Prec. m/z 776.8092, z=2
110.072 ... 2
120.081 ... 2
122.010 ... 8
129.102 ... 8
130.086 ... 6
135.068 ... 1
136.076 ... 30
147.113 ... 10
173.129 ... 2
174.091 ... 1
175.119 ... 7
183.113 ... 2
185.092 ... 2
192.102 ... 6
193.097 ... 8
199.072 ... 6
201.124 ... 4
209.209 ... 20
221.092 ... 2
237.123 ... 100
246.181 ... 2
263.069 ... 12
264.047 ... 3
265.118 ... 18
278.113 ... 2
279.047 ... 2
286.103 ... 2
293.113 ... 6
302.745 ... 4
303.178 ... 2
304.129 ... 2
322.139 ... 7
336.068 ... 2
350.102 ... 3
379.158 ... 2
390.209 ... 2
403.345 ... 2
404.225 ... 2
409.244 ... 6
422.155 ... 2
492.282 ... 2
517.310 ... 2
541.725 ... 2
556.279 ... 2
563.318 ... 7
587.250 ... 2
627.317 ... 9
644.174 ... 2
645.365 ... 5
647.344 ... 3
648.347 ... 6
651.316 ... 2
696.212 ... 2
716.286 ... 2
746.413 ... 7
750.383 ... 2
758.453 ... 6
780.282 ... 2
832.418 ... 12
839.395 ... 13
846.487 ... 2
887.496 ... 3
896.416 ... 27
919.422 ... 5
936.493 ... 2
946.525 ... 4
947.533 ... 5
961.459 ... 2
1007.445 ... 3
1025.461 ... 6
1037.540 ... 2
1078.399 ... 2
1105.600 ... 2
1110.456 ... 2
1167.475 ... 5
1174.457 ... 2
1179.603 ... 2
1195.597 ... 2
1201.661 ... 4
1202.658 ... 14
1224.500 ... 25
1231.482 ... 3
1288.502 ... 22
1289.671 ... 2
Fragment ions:
- y1 +K, 147.113
- y2 +V, 246.181
- y3 +Y, 409.244
- y4 +M(ox), 556.279
- y5 +A, 627.317
- y7 +PD, 839.395
- y8 +G, 896.416
- y9 +E, 1025.461
- y10 +C(mmts), 1174.457
- y11 +G, 1231.482
- y12 +G, 1288.502
- b2 +TY, 265.118
- b3 +G, 322.139
- b4 +G, 379.158
- y1-18, 129.102
- y1-17, 130.086
- y4-64, 492.282
- y5-64, 563.318
- y8-64, 832.418
- y9-64, 961.459
- y9-18, 1007.445
- y10-64, 1110.456
- y11-64, 1167.475
- y12-64, 1224.500
- b3-18, 304.129
- b7-18, 696.212
- a2, 237.123
- internal YG-28, 193.097
- internal YG, 221.092
- internal GGC(mmts), 264.047
- internal YGG, 278.113
- internal C(mmts)E, 279.047
- internal GC(mmts)E, 336.068
- imm. Y, 136.076
Matches:
1. TYGGC(mmts)EGPDAM(ox)YVK, probability 99%
Precursor mass error: -0.3 ppm
Bond coverage: 11 of 13
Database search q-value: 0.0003
From protein: Elongin-C (ELOC, Q15369)
Location: 7-20

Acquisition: Species listed for the study: Caenorhabditis elegans and Homo sapiens. Experimental condition: strain: HEK293; material: cells; genotype: HA::AdipoR2 stable expression; extract: anti-HA immunoprecipitate; method: Q Exactive HF, HCD. Digestion protease: trypsin. Fragmentation was carried out by HCD.